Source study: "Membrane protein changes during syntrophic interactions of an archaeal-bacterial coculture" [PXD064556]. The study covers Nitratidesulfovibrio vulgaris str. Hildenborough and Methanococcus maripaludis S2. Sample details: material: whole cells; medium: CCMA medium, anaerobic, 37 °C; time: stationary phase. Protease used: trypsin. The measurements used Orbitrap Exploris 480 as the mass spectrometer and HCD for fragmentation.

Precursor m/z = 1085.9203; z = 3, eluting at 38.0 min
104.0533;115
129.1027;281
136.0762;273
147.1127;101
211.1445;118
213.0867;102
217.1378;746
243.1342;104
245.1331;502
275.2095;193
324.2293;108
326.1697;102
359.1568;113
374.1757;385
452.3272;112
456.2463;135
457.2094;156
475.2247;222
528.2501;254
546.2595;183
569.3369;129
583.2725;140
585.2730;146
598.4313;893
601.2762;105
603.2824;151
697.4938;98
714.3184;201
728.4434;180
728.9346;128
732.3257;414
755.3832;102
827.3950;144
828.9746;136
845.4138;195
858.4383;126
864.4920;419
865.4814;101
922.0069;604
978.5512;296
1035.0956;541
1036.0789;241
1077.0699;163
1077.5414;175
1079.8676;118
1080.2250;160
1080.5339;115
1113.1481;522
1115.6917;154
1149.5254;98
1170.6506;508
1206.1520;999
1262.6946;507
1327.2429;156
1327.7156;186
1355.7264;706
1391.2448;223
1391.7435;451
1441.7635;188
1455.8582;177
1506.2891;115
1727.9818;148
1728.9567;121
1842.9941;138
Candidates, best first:
  MLETAGEIADGVLIN(+0.98)ASNPKDFEAAVPLIKK | 0.98
Elemental formula: C145H239N35O47S | Theoretical neutral mass: 3254.7108 Da | Error: +8.7 ppm | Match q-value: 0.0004 | Organism: Methanococcus maripaludis | Measured neutral mass: 3254.739 Da
Fragment annotation:
104.0533;115 <Imm-M>
129.1027;281 <y1-H2O>
136.0762;273 <unknown>
147.1127;101 <y1>
211.1445;118 <int PL>
213.0867;102 <unknown>
217.1378;746 <a2>
243.1342;104 <int LE>
245.1331;502 <b2>
275.2095;193 <y2>
324.2293;108 <int PLI>
326.1697;102 <unknown>
359.1568;113 <int ETAG>
374.1757;385 <b3>
452.3272;112 <int PLIK>
456.2463;135 <unknown>
457.2094;156 <b4-H2O>
475.2247;222 <b4>
528.2501;254 <b5-H2O>
546.2595;183 <b5>
569.3369;129 <unknown>
583.2725;140 <unknown>
585.2730;146 <b6-H2O>
598.4313;893 <y5>
601.2762;105 <unknown>
603.2824;151 <b6>
697.4938;98 <y6>
714.3184;201 <b7-H2O>
728.4434;180 <y13²⁺>
728.9346;128 <unknown>
732.3257;414 <b7>
755.3832;102 <unknown>
827.3950;144 <b8-H2O>
828.9746;136 <y15²⁺>
845.4138;195 <b8>
858.4383;126 <unknown>
864.4920;419 <y16²⁺>
865.4814;101 <unknown>
922.0069;604 <y17²⁺>
978.5512;296 <y18²⁺>
1035.0956;541 <y19²⁺>
1036.0789;241 <unknown>
1077.0699;163 <unknown>
1077.5414;175 <unknown>
1079.8676;118 <unknown>
1080.2250;160 <p-NH3³⁺>
1080.5339;115 <unknown>
1113.1481;522 <y21²⁺>
1115.6917;154 <y10>
1149.5254;98 <unknown>
1170.6506;508 <y22²⁺>
1206.1520;999 <y23²⁺>
1262.6946;507 <y24²⁺>
1327.2429;156 <y25²⁺>
1327.7156;186 <unknown>
1355.7264;706 <y26²⁺>
1391.2448;223 <y27²⁺>
1391.7435;451 <y27²⁺ 13C>
1441.7635;188 <y28²⁺>
1455.8582;177 <y13>
1506.2891;115 <y29²⁺>
1727.9818;148 <y16>
1728.9567;121 <unknown>
1842.9941;138 <y17>